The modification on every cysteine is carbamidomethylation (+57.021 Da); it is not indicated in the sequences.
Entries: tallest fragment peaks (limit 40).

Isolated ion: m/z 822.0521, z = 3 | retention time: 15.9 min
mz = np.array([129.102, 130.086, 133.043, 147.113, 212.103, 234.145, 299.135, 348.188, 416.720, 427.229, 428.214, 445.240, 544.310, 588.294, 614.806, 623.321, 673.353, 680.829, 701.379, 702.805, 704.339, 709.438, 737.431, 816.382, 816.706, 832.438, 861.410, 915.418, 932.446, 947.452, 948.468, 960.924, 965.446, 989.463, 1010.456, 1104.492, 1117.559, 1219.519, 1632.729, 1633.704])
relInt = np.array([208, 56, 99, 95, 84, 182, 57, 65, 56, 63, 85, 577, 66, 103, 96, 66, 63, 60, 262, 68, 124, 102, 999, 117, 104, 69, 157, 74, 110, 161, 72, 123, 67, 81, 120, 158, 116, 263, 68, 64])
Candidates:
- SRLCALCAGDDQGLDKCVPNSK	99%
Modified residues: only the fixed ones; Formula: C98H166N32O36S3; Precursor error: +1.6 ppm; Intensity explained: 75%; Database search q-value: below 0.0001; Order not shown by the fragments: S1-A5
Peak labels: y1-H2O = 129.102; y1-NH3 = 130.086; immonium C(cam) = 133.043; y1 = 147.113; int PN = 212.103; y2 = 234.145; int PNS = 299.135; y3 = 348.188; y7(2+) = 416.720; y4-H2O = 427.229; y4-NH3 = 428.214; y4 = 445.240; y5 = 544.310; b5 = 588.294; y11-NH3(2+) = 614.806; y11(2+) = 623.321; y12(2+) = 680.829; b6 = 701.379; b13(2+) = 702.805; y6 = 704.339; p-NH3(3+) = 816.382; y7 = 832.438; b7 = 861.410; b8-NH3 = 915.418; b8 = 932.446; y8 = 947.452; b17(2+) = 960.924; y18-H2O(2+) = 965.446; b9 = 989.463; b18(2+) = 1010.456; b10 = 1104.492; y10 = 1117.559; b11 = 1219.519; b15 = 1632.729

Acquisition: The proteins underwent trypsin digestion. The experiment used Orbitrap Exploris 480 as its mass spectrometer.